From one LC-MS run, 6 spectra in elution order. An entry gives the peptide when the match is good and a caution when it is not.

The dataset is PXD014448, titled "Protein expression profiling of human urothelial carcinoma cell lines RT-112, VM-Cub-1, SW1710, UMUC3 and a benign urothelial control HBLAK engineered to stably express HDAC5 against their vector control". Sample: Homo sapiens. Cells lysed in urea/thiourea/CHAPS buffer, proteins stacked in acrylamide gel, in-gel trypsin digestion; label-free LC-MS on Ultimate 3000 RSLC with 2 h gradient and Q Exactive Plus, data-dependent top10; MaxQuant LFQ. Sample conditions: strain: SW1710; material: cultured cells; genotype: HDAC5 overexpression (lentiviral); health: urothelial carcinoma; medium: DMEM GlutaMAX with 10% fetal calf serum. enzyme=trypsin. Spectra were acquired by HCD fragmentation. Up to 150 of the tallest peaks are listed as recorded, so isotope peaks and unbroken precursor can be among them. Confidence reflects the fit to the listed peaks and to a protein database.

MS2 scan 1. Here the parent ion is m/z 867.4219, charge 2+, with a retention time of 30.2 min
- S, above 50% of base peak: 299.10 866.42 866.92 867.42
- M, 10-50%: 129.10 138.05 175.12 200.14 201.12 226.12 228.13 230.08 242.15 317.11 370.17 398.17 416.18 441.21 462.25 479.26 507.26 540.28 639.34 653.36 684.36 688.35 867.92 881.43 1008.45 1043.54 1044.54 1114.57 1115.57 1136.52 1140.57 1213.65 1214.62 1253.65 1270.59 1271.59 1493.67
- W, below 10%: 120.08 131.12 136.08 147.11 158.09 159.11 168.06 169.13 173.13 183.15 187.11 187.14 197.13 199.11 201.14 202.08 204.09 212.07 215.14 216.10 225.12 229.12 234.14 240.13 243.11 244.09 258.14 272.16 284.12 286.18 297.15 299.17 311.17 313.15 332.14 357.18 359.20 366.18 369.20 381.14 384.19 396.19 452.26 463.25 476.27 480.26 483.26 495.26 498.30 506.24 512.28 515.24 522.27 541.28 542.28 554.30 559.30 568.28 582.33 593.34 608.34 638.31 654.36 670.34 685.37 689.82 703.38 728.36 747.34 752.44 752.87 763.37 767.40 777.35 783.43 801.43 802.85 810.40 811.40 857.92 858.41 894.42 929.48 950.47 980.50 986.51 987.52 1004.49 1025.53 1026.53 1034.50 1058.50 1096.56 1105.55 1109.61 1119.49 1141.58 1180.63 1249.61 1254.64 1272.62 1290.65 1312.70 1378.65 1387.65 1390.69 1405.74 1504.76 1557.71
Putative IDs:
1) NDSVVAGGGAIEM(+57.02)ELSK (confidence 0.30)
Marked peaks: 147.11 = y1, 234.14 = y2, 476.27 = y4, 1504.76 = y15, 810.40 = y16^2+, 230.08 = b2, 317.11 = b3, 416.18 = b4, 515.24 = b5, 129.10 = y1-18, 212.07 = b2-18, 299.10 = b3-18, 398.17 = b4-18, 568.28 = b6-18, 202.08 = a2, 858.41 = p-18^2+, 867.42 = p^2+

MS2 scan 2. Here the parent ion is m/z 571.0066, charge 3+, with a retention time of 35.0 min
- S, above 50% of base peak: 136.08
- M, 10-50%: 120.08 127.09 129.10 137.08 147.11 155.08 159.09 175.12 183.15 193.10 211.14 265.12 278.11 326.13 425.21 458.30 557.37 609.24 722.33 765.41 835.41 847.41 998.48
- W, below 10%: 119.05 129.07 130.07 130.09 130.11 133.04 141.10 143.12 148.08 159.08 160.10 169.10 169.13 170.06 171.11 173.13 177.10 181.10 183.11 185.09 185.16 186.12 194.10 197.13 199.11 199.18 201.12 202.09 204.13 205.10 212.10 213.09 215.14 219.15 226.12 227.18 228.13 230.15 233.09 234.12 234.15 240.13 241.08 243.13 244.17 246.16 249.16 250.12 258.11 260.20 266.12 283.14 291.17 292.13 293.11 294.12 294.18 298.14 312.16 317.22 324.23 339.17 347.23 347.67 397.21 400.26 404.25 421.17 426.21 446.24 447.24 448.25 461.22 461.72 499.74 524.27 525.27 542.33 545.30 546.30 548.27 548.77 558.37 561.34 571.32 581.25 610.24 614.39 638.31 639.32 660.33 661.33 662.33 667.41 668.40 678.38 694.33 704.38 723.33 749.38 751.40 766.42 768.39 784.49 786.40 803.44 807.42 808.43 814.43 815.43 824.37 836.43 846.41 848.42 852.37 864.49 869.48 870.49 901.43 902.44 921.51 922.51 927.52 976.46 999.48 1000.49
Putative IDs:
1) (+57.02)-KKELEEIVQPIISK (confidence 0.20)
2) K(+57.02)KELEEIVQPIISK (confidence 0.15)
Positional isomers that this scan does not fully resolve.
Marked peaks (first sequence): 147.11 = y1, 234.15 = y2, 347.23 = y3, 557.37 = y5, 784.49 = y7, 186.12 = b1, 814.43 = b6, 927.52 = b7, 129.10 = y1-18, 130.09 = y1-17, 667.41 = y6-18, 668.40 = y6-17, 130.11 = y1-18 isotope, 558.37 = y5 isotope, 815.43 = b6 isotope

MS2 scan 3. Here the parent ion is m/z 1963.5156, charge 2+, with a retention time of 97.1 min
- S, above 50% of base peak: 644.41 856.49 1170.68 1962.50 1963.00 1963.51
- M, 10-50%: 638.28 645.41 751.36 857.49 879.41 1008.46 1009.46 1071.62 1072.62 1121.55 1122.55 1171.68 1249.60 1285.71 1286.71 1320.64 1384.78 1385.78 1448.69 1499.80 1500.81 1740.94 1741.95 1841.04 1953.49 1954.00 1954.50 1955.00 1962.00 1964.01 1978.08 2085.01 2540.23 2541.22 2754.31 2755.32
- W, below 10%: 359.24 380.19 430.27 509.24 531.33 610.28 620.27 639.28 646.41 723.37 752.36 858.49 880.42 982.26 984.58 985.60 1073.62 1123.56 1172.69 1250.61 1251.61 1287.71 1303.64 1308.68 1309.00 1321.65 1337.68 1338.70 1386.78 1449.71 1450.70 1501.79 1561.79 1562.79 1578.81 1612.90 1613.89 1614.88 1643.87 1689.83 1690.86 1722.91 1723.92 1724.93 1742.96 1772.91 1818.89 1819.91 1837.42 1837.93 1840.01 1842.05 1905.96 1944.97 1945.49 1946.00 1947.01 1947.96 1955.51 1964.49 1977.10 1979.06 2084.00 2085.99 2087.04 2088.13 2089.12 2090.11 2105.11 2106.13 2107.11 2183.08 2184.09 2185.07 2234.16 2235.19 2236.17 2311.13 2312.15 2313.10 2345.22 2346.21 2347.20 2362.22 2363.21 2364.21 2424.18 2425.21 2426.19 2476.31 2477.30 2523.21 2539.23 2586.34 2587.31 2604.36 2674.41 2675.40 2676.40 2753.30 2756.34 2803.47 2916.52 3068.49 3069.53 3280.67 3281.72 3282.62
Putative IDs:
1) LHEEEIQELQAQIQEQ(+0.98)HVQIDVDVSKPDLTAALR isolated at M+2 (confidence 0.75)
2) LHEEEIQELQAQIQEQHVQIDVDVSKPDLTAALR isolated at M+3 (confidence 0.05)
Either deamidation, or the instrument picked a heavier isotope.
Marked peaks (first sequence): 359.24 = y3, 430.27 = y4, 531.33 = y5, 644.41 = y6, 856.49 = y8, 984.58 = y9, 1071.62 = y10, 1170.68 = y11, 1285.71 = y12, 1384.78 = y13, 1499.80 = y14, 1612.90 = y15, 1740.94 = y16, 1840.01 = y17, 1977.10 = y18, 2106.13 = y19, 2235.19 = y20, 2363.21 = y21, 2476.31 = y22, 2604.36 = y23, 2675.40 = y24, 2803.47 = y25, 2916.52 = y26, 1643.87 = y29^2+, 1772.91 = y31^2+, 1837.42 = y32^2+, 1905.96 = y33^2+, 380.19 = b3, 509.24 = b4, 638.28 = b5, 751.36 = b6, 879.41 = b7, 1008.46 = b8, 1121.55 = b9, 1249.60 = b10, 1320.64 = b11, 1448.69 = b12, 1561.79 = b13, 1689.83 = b14, 1818.89 = b15, 1947.96 = b16, 2085.01 = b17, 2312.15 = b19, 2425.21 = b20, 3068.49 = b26, 1722.91 = y16-18, 1723.92 = y16-17, 2088.13 = y19-18, 2345.22 = y21-18, 2586.34 = y23-18, 2587.31 = y23-17, 1578.81 = y28-17^2+, 620.27 = b5-18, 1303.64 = b11-17, 2523.21 = b21-17, 610.28 = a5, 723.37 = a6, 1953.49 = p-18^2+, 1962.50 = p^2+, 639.28 = b5 isotope, 645.41 = y6 isotope, 646.41 = y6 2nd isotope, 752.36 = b6 isotope, 857.49 = y8 isotope, 858.49 = y8 2nd isotope, 880.42 = b7 isotope, 1009.46 = b8 isotope, 1072.62 = y10 isotope, 1073.62 = y10 2nd isotope, 1122.55 = b9 isotope, 1123.56 = b9 2nd isotope, 1171.68 = y11 isotope, 1172.69 = y11 2nd isotope, 1250.61 = b10 isotope, 1251.61 = b10 2nd isotope, 1286.71 = y12 isotope, 1287.71 = y12 2nd isotope, 1321.65 = b11 isotope, 1385.78 = y13 isotope, 1386.78 = y13 2nd isotope, 1500.81 = y14 isotope, 1562.79 = b13 isotope, 1613.89 = y15 isotope, 1614.88 = y15 2nd isotope, 1724.93 = y16-17 isotope, 1741.95 = y16 isotope, 1742.96 = y16 2nd isotope, 1819.91 = b15 isotope, 1837.93 = y32^2+ isotope, 1954.00 = p-18^2+ isotope, 1954.50 = p-18^2+ 2nd isotope, 1955.00 = p-18^2+ 3rd isotope, 1963.00 = p^2+ isotope, 1963.51 = p^2+ 2nd isotope, 1964.01 = p^2+ 3rd isotope, 2089.12 = y19-18 isotope, 2346.21 = y21-18 isotope, 2347.20 = y21-18 2nd isotope, 2364.21 = y21 isotope, 2426.19 = b20 isotope, 2477.30 = y22 isotope, 2676.40 = y24 isotope

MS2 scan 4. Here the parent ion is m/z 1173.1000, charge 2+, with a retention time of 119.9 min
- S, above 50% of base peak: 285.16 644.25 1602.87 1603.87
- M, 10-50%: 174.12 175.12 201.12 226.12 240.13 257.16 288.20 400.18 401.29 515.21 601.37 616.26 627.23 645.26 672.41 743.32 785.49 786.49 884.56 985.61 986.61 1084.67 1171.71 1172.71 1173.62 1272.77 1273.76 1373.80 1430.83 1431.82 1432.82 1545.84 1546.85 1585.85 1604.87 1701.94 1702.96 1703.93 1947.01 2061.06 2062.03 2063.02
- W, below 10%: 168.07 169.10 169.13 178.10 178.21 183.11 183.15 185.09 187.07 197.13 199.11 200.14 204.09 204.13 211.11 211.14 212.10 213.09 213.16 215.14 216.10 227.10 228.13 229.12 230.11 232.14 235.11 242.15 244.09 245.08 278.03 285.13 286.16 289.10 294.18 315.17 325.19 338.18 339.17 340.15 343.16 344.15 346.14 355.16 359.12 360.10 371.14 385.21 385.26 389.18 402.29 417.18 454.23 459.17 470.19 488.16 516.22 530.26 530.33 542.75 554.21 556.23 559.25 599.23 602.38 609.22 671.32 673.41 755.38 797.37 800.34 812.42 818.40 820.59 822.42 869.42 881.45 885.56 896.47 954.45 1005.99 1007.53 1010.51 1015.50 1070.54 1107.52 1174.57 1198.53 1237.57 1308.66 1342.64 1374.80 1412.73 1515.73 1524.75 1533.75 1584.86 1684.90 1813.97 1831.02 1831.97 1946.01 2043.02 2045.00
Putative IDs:
1) (+57.02)-VQDDEVGDGTTSVTVLAAELLR (confidence 0.70)
Marked peaks: 175.12 = y1, 288.20 = y2, 401.29 = y3, 530.33 = y4, 601.37 = y5, 672.41 = y6, 785.49 = y7, 884.56 = y8, 985.61 = y9, 1084.67 = y10, 1373.80 = y13, 1430.83 = y14, 1545.84 = y15, 1602.87 = y16, 1701.94 = y17, 1946.01 = y19, 2061.06 = y20, 285.16 = b2, 400.18 = b3, 515.21 = b4, 644.25 = b5, 743.32 = b6, 800.34 = b7, 1584.86 = y16-18, 1585.85 = y16-17, 1684.90 = y17-17, 1813.97 = y18-17, 2043.02 = y20-18, 627.23 = b5-17, 257.16 = a2, 616.26 = a5, 183.11 = int. VT-18, 201.12 = int. VT, 211.11 = int. EV-18, 213.16 = int. VL, 216.10 = int. QD-28, 229.12 = int. EV, 244.09 = int. QD, 245.08 = int. DE, 344.15 = int. DEV, 359.12 = int. QDD, 360.10 = int. DDE, 385.21 = int. LAAE, 459.17 = int. DDEV, 488.16 = int. QDDE, 286.16 = b2 isotope, 402.29 = y3 isotope, 602.38 = y5 isotope, 645.26 = b5 isotope, 673.41 = y6 isotope, 786.49 = y7 isotope, 885.56 = y8 isotope, 986.61 = y9 isotope, 1374.80 = y13 isotope, 1431.82 = y14 isotope, 1432.82 = y14 2nd isotope, 1546.85 = y15 isotope, 1603.87 = y16 isotope, 1604.87 = y16 2nd isotope, 1947.01 = y19 isotope

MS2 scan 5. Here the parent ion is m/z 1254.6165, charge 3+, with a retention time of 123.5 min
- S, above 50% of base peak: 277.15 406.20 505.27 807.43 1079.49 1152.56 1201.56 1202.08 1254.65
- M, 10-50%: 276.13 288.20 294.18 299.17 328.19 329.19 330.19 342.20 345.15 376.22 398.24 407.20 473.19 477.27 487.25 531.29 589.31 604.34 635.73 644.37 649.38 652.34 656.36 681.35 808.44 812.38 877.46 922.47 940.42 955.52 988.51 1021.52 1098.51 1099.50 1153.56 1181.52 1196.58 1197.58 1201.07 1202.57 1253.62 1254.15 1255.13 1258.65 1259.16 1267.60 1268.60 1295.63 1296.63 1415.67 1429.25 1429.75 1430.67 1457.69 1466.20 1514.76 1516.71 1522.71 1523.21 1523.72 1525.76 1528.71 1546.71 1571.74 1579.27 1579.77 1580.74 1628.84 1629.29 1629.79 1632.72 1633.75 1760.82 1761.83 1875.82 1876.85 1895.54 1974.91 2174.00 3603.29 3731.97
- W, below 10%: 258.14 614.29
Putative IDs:
1) YLEVVLNTLQ(+0.98)QASQAQVDKSDYDMVDYLNELR (confidence 0.30)
2) YLEVVLNTLQQ(+0.98)ASQAQVDKSDYDMVDYLNELR (confidence 0.25)
3) YLEVVLNTLQQASQ(+0.98)AQVDKSDYDMVDYLNELR (confidence 0.20)
4) YLEVVLNTLQQASQAQVDKSDYDMVDYLNELR isolated at M+1 (confidence 0.05)
Marked peaks (first sequence): 288.20 = y2, 531.29 = y4, 644.37 = y5, 807.43 = y6, 922.47 = y7, 1021.52 = y8, 1152.56 = y9, 1267.60 = y10, 1430.67 = y11, 1632.72 = y13, 1760.82 = y14, 1875.82 = y15, 1974.91 = y16, 2174.00 = y18, 1415.67 = y24^2+, 1466.20 = y25^2+, 1579.77 = y27^2+, 1629.29 = y28^2+, 277.15 = b2, 406.20 = b3, 505.27 = b4, 604.34 = b5, 1457.69 = y25-17^2+, 487.25 = b4-18, 477.27 = a4, 299.17 = int. AQV, 328.19 = int. EVV, 407.20 = b3 isotope, 808.44 = y6 isotope, 1153.56 = y9 isotope, 1268.60 = y10 isotope, 1629.79 = y28^2+ isotope, 1761.83 = y14 isotope

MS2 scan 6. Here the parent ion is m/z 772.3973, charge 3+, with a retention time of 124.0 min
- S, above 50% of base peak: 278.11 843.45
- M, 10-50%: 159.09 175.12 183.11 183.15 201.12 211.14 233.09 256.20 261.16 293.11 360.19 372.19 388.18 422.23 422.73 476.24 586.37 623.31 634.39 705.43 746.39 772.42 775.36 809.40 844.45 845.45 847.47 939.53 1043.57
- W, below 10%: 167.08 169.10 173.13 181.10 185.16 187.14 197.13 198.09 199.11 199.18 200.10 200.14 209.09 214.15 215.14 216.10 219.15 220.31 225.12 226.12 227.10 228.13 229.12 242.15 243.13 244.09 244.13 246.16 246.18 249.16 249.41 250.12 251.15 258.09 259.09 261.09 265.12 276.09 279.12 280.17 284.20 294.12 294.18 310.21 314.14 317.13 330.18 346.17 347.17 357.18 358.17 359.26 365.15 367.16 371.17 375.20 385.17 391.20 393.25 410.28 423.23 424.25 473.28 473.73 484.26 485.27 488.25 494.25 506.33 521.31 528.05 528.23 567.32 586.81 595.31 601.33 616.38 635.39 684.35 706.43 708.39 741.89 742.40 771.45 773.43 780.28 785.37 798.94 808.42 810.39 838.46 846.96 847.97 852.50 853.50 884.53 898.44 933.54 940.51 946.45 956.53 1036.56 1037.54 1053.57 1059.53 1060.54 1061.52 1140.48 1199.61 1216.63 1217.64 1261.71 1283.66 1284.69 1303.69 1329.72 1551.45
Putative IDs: none found